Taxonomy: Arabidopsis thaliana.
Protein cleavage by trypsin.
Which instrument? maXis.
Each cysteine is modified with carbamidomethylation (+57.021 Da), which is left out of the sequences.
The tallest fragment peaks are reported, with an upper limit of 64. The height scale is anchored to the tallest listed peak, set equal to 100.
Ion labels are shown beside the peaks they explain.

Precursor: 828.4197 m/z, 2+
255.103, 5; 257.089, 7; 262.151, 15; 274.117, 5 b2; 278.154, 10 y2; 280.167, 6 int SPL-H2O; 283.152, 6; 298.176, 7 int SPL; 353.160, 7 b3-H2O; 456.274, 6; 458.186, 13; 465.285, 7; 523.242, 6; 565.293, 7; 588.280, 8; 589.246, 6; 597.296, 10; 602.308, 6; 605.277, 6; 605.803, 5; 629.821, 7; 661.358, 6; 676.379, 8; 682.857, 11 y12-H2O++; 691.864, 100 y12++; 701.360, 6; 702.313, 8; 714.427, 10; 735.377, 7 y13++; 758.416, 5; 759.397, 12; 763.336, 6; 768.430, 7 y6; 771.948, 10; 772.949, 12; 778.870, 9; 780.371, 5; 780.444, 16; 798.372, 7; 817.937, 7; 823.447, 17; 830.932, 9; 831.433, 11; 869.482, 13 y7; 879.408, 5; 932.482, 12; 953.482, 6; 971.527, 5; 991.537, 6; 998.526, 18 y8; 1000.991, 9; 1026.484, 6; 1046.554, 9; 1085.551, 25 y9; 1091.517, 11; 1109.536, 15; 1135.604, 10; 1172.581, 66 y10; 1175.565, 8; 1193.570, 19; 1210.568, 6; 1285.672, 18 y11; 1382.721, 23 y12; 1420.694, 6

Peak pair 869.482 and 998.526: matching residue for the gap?
A gap of 129.044 fits glutamate (E), residue mass 129.043.

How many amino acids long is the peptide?
Peptide length = 14 residues.

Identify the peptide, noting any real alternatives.
WSPLSSETYTLLMK - 0.99

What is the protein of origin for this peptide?
Pentatricopeptide repeat-containing protein At4g01990, mitochondrial (At4g01990, Q93WC5), residues 453 to 466 (not unique: other genes encoding it, 1).